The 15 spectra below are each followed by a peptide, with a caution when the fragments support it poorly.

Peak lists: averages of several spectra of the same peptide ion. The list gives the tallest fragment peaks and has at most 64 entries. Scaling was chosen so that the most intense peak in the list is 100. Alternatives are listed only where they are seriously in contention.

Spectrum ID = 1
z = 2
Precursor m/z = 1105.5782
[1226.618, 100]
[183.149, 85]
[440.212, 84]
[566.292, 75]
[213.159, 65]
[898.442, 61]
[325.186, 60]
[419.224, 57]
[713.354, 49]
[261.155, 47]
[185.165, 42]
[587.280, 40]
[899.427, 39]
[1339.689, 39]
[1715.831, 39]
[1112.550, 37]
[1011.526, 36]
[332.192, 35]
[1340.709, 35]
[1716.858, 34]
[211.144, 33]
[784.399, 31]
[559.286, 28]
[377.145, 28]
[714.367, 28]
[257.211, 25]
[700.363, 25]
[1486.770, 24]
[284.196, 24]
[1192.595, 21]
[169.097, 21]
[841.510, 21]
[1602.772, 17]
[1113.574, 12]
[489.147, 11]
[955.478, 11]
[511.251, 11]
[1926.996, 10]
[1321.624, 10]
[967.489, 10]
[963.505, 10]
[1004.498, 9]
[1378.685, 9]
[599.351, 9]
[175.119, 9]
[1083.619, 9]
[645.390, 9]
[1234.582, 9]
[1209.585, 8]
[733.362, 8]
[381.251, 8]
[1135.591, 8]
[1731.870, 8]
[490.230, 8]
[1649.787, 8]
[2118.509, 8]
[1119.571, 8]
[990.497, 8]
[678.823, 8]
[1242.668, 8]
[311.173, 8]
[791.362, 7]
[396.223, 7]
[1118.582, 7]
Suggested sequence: VLAPINDF[+0.9840]INTLNAFFSAGGK
Confidence: almost certain
Fragment matches:
y12	1226.618
int. PI-CO	183.149
int. PIND	440.212
y6	566.292
b2	213.159
y9	898.442
int. PIN	325.186
y5	419.224
y7	713.354
y3	261.155
a2	185.165
y13	1339.689
y10	1011.526
y4	332.192
y13 isotope	1340.709
int. PI	211.144
y8	784.399
y7 isotope	714.367
b3	284.196
int. AP	169.097
y15	1602.772
y18-NH3 2+	955.478
y12-NH3	1209.585
b4	381.251
y19-H2O 2+	990.497
int. APIN	396.223

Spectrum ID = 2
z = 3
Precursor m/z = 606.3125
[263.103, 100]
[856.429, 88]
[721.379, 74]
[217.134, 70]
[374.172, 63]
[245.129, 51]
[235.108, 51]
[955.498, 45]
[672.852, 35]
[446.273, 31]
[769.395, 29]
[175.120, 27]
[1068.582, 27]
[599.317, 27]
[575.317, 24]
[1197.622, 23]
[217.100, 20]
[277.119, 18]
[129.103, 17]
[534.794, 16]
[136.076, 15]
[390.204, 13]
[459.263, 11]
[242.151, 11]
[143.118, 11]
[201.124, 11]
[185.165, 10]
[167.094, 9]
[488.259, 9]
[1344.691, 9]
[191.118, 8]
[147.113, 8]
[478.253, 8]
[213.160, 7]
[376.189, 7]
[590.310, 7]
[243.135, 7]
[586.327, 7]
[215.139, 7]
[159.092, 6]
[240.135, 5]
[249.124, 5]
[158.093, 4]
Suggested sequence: FDIPFELVSH[+57.0215]EGLTR
Confidence: almost certain
Fragment matches:
b2	263.103
y7	856.429
y12 2+	721.379
int. PF-CO	217.134
int. PFE	374.172
int. PF	245.129
a2	235.108
y8	955.498
y11 2+	672.852
y4	446.273
y6	769.395
y1	175.120
y9	1068.582
y10 2+	599.317
y5	575.317
y10	1197.622
int. FE	277.119
y9 2+	534.794
int. FEL	390.204
int. LV-CO	185.165
y11	1344.691
y8 2+	478.253
int. LV	213.160
b3	376.189
y10-H2O 2+	590.310
int. EL	243.135
int. PFELV	586.327
int. LT	215.139
int. FE-CO	249.124
y1-NH3	158.093

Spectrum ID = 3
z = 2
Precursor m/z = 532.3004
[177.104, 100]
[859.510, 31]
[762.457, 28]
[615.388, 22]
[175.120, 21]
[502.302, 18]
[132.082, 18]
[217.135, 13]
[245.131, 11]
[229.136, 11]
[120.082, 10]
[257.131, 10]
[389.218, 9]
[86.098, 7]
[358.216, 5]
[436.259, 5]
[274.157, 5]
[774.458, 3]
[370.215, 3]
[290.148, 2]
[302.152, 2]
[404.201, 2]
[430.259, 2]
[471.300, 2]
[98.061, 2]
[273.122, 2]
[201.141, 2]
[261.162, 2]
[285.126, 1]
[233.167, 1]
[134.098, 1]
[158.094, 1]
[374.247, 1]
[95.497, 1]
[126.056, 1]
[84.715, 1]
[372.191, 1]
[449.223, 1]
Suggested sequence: [+57.0215]-FPFLLVDR
Confidence: almost certain
Fragment matches:
a1	177.104
y7	859.510
y6	762.457
y5	615.388
y1	175.120
y4	502.302
int. PF-CO	217.135
int. PF	245.131
imm F	120.082
y3	389.218
imm L/I	86.098
int. PFL	358.216
a2	274.157
b6	774.458
y2	290.148
b2	302.152
y7 2+	430.259
int. PFLL	471.300
y2-NH3	273.122
int. FL	261.162
int. FL-CO	233.167
y1-NH3	158.094
int. FLL	374.247
y3-NH3	372.191
b3	449.223

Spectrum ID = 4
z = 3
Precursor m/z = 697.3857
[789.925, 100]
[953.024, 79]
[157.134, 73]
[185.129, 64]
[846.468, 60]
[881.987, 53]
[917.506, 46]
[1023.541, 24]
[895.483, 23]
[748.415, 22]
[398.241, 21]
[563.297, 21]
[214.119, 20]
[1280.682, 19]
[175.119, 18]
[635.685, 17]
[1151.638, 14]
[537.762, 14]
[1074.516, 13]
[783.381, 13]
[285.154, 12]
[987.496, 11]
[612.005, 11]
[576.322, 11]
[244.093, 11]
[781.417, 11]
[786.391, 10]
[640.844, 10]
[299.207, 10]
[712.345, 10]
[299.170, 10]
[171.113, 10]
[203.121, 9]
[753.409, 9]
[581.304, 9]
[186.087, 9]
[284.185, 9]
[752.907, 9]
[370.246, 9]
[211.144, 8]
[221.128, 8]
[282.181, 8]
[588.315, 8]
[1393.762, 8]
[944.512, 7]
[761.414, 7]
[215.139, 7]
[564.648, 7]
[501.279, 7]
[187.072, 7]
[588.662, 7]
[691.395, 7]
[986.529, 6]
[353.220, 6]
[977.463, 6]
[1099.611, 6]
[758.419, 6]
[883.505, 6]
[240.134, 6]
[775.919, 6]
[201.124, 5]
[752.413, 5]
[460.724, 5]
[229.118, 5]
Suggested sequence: ALAAALGQ[+0.9840]IEKQFGKGSIMR
Confidence: almost certain
Fragment matches:
a2	157.134
b2	185.129
y9	1023.541
y8	895.483
y7	748.415
b5	398.241
y5	563.297
int. AAA	214.119
y11	1280.682
y1	175.119
y10	1151.638
y10 2+	576.322
y14-H2O 2+	781.417
y11 2+	640.844
y13-H2O 2+ isotope	753.409
y13-H2O 2+	752.907
a5	370.246
y12	1393.762
y18-H2O 2+	944.512
y6	691.395

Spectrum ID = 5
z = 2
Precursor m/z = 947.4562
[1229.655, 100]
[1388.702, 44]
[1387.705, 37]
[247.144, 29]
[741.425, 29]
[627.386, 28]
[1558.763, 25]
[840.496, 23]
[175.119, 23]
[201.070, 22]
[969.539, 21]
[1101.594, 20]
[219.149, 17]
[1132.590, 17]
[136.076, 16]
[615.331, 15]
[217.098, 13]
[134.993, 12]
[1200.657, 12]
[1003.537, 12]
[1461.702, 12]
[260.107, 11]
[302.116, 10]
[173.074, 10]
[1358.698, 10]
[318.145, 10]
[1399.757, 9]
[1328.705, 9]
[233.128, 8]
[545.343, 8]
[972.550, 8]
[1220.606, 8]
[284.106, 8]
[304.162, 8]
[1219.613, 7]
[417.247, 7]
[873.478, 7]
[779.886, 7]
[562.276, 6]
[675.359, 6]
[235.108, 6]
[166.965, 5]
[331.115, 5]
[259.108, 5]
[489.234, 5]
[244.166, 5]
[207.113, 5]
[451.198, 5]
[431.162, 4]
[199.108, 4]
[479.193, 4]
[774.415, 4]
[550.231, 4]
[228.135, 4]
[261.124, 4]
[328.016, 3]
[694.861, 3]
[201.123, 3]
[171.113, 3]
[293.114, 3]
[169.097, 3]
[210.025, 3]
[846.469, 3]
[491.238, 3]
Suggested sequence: FSTPCEPYEVNPILER
Confidence: almost certain
Fragment matches:
y10	1229.655
y6	741.425
y5	627.386
y13	1558.763
y7	840.496
y1	175.119
int. PC	201.070
y8	969.539
imm Y	136.076
y10 2+	615.331
b2-H2O	217.098
y12	1461.702
int. TPC	302.116
int. PC-CO	173.074
y11	1358.698
b3-H2O	318.145
int. PY-CO	233.128
int. TPC-H2O	284.106
y2	304.162
y3	417.247
y13 2+	779.886
b2	235.108
int. PYEV	489.234
a2	207.113
int. TPCE	431.162
int. TP	199.108
int. PY	261.124
int. TP-CO	171.113
int. YE	293.114

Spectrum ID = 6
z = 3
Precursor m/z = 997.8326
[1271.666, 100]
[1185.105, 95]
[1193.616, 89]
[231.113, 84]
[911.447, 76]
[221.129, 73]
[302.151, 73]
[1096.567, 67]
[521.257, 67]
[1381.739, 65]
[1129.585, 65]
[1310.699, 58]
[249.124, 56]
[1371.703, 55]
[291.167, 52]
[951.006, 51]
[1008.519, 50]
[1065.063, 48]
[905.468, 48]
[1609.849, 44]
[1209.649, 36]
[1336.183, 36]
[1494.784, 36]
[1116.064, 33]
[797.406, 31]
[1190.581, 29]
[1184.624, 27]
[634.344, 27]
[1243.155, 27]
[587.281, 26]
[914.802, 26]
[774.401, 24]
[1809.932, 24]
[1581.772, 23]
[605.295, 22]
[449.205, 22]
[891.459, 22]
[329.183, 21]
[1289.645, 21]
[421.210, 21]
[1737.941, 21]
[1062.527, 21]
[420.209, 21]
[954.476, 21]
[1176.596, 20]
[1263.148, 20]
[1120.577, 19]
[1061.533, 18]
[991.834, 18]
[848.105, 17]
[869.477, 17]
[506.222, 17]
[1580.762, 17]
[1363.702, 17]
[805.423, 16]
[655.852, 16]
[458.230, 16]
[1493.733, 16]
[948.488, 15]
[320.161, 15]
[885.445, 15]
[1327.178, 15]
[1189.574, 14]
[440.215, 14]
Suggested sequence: FTAEGVQEIDYKDIATLK[+58.0055]NYITESGK
Confidence: almost certain
Fragment matches:
y20-H2O 2+	1185.105
y10-NH3	1193.616
b2-H2O	231.113
y8	911.447
a2	221.129
b3-H2O	302.151
y5	521.257
b2	249.124
y3	291.167
y7	797.406
y6	634.344
b6-H2O	587.281
b6	605.295
b4	449.205
y23 3+	891.459
a4	421.210
y4	420.209
y22-H2O 2+	1263.148
p-H2O 3+	991.834
b5	506.222
b3	320.161

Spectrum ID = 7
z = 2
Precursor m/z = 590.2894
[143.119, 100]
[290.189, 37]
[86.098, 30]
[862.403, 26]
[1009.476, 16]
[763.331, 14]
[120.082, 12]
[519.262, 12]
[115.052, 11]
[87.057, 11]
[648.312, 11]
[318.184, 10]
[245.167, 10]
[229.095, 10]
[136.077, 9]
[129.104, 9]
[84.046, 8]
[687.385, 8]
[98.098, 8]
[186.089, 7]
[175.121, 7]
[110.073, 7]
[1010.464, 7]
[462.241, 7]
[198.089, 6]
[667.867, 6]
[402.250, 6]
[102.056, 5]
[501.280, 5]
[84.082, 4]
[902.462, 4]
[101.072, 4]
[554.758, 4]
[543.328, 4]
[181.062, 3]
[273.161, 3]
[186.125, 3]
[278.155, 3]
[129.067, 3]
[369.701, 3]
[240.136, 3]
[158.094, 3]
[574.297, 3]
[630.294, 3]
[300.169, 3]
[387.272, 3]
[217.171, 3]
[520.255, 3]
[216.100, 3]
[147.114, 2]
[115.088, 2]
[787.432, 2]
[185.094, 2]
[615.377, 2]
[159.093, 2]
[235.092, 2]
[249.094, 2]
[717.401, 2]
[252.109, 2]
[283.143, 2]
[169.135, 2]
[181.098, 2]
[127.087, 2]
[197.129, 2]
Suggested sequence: [+57.0215]-IFVDEGPSMK
Confidence: almost certain
Fragment matches:
a1	143.119
a2	290.189
imm L/I	86.098
y8	862.403
y9	1009.476
y7	763.331
imm F	120.082
y5	519.262
y6	648.312
b2	318.184
y1-H2O	129.104
imm E-H2O	84.046
y9 isotope	1010.464
y4	462.241
imm E	102.056
imm K-NH3	84.082
y2	278.155
y6-H2O	630.294
b2-H2O	300.169
y1	147.114
int. PS	185.094

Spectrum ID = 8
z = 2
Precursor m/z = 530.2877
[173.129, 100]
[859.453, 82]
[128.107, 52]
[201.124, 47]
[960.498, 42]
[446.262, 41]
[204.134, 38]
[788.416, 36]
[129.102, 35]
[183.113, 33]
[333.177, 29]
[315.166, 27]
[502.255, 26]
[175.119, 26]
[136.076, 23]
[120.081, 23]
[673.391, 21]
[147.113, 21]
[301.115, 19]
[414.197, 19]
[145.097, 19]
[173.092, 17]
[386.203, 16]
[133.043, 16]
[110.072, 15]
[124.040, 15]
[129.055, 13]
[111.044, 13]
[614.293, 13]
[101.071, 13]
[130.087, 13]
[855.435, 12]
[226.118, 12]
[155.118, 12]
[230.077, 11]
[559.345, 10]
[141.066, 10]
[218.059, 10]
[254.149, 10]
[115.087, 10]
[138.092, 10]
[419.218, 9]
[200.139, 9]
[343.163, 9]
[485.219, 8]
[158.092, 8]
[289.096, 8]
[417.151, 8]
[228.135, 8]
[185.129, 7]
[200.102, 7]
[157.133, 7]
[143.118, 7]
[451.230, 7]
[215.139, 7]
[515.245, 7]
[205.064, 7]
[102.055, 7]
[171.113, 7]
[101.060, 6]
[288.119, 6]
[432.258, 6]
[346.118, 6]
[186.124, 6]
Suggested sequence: VTADNILEGK
Confidence: almost certain
Fragment matches:
a2	173.129
y8	859.453
b2	201.124
y9	960.498
y4	446.262
y2	204.134
y7	788.416
y1-H2O	129.102
b2-H2O	183.113
y3	333.177
y3-H2O	315.166
y6	673.391
y1	147.113
int. ADN	301.115
int. ADNI	414.197
int. TA-CO	145.097
int. TA	173.092
y1-NH3	130.087
int. DN	230.077
y5	559.345
b3-H2O	254.149
int. NI-CO	200.139
int. DNI	343.163
int. NI	228.135
imm E	102.055
int. TAD	288.119
y2-H2O	186.124

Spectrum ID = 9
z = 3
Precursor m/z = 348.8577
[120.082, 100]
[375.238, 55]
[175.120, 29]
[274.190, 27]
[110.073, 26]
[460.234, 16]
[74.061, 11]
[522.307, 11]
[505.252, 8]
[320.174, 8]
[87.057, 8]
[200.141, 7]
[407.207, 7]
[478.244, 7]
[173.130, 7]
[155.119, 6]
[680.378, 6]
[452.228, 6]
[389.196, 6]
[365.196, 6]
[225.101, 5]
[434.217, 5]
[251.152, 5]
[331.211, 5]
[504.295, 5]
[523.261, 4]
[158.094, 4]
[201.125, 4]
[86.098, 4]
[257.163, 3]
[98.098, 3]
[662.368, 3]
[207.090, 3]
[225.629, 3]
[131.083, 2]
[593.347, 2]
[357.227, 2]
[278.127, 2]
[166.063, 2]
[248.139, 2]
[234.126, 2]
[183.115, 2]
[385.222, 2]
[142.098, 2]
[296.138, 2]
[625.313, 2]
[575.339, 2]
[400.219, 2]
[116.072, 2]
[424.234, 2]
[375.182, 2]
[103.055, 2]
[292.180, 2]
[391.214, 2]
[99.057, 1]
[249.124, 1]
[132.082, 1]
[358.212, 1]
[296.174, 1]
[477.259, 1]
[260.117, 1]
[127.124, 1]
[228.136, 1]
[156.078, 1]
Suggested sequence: [+57.0215]-GLHSAFTVR
Confidence: highly likely
Fragment matches:
imm F	120.082
y3	375.238
y1	175.120
y2	274.190
imm H	110.073
imm T	74.061
y4	522.307
b5-H2O	505.252
a1	87.057
a2	200.141
int. TV-CO	173.130
y6	680.378
b4	452.228
b3	365.196
int. HS	225.101
b4-H2O	434.217
int. LH	251.152
y4-H2O	504.295
b5	523.261
y1-NH3	158.094
int. TV	201.125
imm L/I	86.098
y2-NH3	257.163
y6-H2O	662.368
int. HS-H2O	207.090
y5	593.347
y3-H2O	357.227
int. HSA-H2O	278.127
int. TV-H2O	183.115
int. HSA	296.138
y5-H2O	575.339
y7-H2O 2+	400.219
a4	424.234
int. FT	249.124
y3-NH3	358.212
b2	228.136

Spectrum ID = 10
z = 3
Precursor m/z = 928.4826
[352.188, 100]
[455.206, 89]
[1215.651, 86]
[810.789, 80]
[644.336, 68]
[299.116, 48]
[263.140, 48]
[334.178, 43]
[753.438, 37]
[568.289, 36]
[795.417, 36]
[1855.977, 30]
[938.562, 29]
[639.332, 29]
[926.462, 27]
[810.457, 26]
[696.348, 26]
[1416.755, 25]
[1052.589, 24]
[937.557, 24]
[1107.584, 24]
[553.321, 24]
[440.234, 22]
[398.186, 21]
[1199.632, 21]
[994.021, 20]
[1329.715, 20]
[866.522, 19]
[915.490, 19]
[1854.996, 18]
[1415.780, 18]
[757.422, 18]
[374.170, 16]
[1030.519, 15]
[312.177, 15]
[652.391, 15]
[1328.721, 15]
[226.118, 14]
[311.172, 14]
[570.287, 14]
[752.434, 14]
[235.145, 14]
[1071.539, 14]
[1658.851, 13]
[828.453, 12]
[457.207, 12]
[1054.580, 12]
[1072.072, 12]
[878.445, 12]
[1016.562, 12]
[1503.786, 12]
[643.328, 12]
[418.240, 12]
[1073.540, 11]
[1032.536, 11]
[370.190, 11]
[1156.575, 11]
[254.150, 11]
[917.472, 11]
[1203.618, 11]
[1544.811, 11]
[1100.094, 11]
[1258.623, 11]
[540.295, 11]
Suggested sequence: C[+28.9902]GIVGIAGVMPVNQSIYDALTVLQHR
Confidence: highly likely
Fragment matches:
y10	1215.651
y6	753.438
y9	1052.589
y8	937.557
y4	553.321
y3	440.234
y11 isotope	1329.715
y7	866.522
y12	1415.780
y2	312.177
y5	652.391
y11	1328.721
int. PVN	311.172
b7	643.328

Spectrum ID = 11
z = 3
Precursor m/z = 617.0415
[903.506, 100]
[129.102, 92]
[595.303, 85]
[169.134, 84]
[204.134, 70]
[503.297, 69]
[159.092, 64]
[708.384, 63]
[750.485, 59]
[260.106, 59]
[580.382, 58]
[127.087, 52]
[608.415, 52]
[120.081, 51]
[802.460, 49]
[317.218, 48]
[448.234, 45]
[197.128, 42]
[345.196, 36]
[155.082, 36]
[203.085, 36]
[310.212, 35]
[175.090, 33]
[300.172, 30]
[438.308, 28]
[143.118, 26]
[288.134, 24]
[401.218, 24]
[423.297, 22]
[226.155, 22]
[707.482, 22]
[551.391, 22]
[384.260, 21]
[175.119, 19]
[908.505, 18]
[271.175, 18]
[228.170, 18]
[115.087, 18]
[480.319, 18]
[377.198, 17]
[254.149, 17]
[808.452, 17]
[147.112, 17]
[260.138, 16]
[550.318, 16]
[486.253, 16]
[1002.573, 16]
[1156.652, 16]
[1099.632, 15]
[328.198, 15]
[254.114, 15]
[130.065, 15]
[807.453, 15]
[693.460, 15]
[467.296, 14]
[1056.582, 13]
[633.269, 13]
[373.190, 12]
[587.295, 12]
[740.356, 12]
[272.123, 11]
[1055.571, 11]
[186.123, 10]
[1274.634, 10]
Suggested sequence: [+43.0058]-VKPVLLGPVTWLWLGK
Confidence: highly likely
Alternative assignments: VK[+43.0058]PVLLGPVTWLWLGK (less likely)
Same sequence; the site is what is uncertain.
Fragment matches (first sequence):
y7	903.506
y1-H2O	129.102
y2	204.134
y4	503.297
imm W	159.092
b7	750.485
b5	580.382
b2-H2O 2+	127.087
y6	802.460
y3	317.218
int. PVL	310.212
int. KPVL	438.308
int. TWL	401.218
int. PVLL	423.297
b2	271.175
a1	115.087
int. PVLLG	480.319
b2-NH3	254.149
y1	147.112
y9 2+	550.318
int. WLW	486.253
y8	1002.573
y10	1156.652
y9	1099.632
b6	693.460
b4	467.296
int. TWLW	587.295
y2-H2O	186.123

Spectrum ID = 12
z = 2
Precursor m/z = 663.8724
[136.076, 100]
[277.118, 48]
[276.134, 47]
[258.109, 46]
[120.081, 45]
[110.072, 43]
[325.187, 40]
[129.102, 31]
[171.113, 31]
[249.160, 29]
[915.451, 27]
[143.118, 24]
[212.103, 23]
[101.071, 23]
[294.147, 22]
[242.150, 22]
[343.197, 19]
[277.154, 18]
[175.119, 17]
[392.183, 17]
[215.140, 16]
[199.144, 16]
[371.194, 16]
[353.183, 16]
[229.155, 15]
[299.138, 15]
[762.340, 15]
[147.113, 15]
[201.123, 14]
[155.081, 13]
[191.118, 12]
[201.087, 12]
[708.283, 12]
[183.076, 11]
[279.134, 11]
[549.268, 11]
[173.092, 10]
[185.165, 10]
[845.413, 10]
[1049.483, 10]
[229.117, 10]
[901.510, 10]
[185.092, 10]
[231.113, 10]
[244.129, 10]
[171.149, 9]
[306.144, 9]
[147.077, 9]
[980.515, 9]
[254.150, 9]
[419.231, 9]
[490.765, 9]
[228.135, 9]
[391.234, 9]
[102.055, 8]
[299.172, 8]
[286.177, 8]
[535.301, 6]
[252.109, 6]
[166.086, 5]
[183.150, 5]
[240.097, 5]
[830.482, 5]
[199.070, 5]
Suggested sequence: VVVAIALDDQQR
Confidence: highly likely
Fragment matches:
imm Q	101.071
y1	175.119
b2	199.144
y7	845.413
a2	171.149

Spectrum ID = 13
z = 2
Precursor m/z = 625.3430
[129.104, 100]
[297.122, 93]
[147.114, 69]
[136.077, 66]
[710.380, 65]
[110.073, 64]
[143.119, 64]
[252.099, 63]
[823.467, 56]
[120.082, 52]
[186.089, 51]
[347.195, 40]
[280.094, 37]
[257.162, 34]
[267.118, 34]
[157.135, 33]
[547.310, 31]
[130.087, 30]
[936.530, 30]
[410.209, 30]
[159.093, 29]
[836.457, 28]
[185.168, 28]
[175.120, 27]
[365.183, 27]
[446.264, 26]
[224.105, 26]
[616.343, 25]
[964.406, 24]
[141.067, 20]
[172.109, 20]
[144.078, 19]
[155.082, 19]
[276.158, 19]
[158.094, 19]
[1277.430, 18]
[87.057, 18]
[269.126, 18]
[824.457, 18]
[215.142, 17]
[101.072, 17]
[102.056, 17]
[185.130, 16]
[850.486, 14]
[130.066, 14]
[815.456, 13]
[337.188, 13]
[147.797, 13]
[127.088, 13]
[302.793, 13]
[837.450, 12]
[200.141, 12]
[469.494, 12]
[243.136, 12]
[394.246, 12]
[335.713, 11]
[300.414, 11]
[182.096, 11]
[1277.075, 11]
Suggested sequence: [+57.0215]-QQLLYTVAEK
Confidence: almost certain
Fragment matches:
y1-H2O	129.104
b2-NH3	297.122
y1	147.114
imm Y	136.077
y6	710.380
y7	823.467
b1	186.089
y3	347.195
y5	547.310
y1-NH3	130.087
b3-NH3	410.209
y4	446.264
p-H2O 2+	616.343
y2	276.158
a1	158.094
y7 isotope	824.457
imm Q	101.072
imm E	102.056

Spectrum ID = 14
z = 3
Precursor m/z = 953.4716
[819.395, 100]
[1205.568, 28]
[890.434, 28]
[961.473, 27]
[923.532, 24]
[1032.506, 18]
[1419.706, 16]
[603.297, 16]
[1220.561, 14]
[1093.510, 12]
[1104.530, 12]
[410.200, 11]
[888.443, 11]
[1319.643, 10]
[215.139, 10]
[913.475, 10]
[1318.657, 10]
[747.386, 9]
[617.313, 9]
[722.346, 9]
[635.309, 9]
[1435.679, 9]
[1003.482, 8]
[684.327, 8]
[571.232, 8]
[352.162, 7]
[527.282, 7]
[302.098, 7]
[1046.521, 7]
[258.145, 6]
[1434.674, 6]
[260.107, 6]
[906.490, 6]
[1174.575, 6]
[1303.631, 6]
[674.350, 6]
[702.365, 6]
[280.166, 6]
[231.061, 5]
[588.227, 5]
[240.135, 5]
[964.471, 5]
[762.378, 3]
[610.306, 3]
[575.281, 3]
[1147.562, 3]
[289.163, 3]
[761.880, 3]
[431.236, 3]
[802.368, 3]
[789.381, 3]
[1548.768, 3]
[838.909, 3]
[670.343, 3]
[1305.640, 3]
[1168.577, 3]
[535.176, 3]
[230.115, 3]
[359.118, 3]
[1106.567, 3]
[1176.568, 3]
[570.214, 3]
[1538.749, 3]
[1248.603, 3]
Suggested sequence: VSGNSPVIFDVTHALQCRDPFGAASGGR
Confidence: about even
Fragment matches:
y9	819.395
y9 2+	410.200
y8	722.346
y14 isotope	1435.679
y14	1434.674
y7	575.281
y3	289.163
y9-NH3	802.368

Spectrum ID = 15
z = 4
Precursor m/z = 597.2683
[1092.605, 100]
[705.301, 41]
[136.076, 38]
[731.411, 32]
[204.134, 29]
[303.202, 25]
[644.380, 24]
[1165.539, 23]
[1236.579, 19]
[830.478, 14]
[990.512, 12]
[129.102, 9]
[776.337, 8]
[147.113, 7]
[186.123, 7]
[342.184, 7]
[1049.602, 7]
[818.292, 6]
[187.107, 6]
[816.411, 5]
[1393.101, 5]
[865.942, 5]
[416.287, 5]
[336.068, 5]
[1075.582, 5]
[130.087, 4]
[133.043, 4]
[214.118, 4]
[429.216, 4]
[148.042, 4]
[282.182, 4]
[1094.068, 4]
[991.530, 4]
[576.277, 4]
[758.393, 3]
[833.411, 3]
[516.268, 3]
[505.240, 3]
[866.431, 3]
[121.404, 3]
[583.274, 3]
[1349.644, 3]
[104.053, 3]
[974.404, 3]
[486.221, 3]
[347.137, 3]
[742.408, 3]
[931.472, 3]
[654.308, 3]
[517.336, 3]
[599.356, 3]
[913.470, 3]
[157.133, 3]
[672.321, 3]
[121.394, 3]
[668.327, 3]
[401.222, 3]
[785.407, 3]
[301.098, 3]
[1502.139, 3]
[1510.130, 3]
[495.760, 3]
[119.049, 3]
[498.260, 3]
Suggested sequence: PDFNNDDYAIAC[+57.0215]C[+57.0215]VSPMIVGK
Confidence: highly likely
Fragment matches:
imm Y	136.076
y7	731.411
y2	204.134
y3	303.202
y6	644.380
y8	830.478
y9	990.512
y1-H2O	129.102
y1	147.113
y2-H2O	186.123
int. PMI	342.184
b7	818.292
y2-NH3	187.107
y4	416.287
y1-NH3	130.087
imm C(cam)	133.043
int. SPMI	429.216
y9 isotope	991.530
imm M	104.053
int. C[+57.0215]VS	347.137
int. MIVG	401.222
y9 2+	495.760

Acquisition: Organism(s): Escherichia coli. Fragmentation: HCD.